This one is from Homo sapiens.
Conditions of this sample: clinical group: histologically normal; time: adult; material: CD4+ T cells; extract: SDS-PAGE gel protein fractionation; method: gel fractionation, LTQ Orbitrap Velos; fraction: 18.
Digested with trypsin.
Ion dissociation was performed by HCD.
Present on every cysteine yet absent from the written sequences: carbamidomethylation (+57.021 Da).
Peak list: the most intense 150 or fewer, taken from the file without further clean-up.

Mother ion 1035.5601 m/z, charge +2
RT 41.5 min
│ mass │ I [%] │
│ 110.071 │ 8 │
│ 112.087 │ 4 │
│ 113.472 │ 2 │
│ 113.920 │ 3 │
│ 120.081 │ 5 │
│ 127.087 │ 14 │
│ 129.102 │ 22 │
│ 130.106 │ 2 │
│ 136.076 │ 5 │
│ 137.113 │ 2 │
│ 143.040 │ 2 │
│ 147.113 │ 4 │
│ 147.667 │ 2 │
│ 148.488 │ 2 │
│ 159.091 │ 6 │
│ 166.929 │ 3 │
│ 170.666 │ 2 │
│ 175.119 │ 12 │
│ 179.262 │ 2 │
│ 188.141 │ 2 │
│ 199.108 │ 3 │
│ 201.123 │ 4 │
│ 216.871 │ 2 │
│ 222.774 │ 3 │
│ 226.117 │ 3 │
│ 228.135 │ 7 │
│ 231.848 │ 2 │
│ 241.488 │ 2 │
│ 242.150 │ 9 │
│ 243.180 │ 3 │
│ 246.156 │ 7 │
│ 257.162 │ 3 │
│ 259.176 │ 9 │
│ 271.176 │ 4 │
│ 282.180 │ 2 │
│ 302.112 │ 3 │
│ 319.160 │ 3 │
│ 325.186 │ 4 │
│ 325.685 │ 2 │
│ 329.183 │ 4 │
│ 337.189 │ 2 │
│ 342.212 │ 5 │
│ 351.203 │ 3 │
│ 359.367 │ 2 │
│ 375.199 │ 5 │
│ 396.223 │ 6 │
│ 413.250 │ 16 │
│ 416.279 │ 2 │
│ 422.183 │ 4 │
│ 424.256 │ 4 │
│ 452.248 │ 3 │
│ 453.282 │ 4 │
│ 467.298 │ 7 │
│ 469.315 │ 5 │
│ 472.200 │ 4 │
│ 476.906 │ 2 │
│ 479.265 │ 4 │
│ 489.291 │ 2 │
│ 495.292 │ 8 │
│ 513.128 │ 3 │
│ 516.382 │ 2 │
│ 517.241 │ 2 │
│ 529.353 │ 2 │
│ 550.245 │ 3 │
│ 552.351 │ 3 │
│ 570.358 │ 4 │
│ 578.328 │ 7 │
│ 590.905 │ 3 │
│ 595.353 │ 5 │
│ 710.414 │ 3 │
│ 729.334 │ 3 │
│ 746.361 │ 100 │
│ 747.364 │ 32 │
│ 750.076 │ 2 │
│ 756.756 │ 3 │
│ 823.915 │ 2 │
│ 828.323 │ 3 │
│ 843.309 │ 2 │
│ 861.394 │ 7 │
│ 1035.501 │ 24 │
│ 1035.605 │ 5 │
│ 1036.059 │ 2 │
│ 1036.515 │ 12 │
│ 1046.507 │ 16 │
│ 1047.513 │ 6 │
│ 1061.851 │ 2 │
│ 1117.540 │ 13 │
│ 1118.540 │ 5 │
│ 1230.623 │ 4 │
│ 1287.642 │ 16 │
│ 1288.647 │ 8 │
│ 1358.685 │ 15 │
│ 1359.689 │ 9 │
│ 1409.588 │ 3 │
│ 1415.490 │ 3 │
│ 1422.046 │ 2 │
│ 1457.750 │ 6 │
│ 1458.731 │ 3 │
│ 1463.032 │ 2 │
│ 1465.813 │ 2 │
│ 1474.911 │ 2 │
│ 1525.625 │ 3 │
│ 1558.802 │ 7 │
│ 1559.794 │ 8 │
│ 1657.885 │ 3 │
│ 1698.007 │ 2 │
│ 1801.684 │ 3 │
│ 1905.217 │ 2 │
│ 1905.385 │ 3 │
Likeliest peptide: (carb)-AGIKVTVAGLAGKDPVQCSR
Probability correct: 95%
Runners-up: n/a
Molecular formula: C87H152N28O28S
Monoisotopic mass: 2069.1052 Da
Precursor error: +0.2 ppm
Protein match: Parkinson disease protein 7 (PARK7, Q99497)
Position in protein: 29-48
Organism: Homo sapiens
Order taken from the database: A1-K4, G12-K13, P15-V16, C18-S19
Identified fragments: 112.087 imm R-17, 175.119 y1, 201.123 int(VT), 228.135 int(VQ), 242.150 int(AGL), 257.162 a3, 325.186 int(PVQ), 329.183 int(TVAG), 396.223 b4-17, 413.250 b4, 422.183 y3, 495.292 b5-17, 550.245 y4, 595.353 b6-18, 729.334 y6-17, 746.361 y6, 747.364 y6 iso1, 861.394 y7, 1046.507 y9, 1047.513 y9 iso1, 1117.540 y10, 1118.540 y10 iso1, 1230.623 y11, 1287.642 y12, 1288.647 y12 iso1, 1358.685 y13, 1359.689 y13 iso1, 1457.750 y14, 1558.802 y15, 1559.794 y15 iso1, 1657.885 y16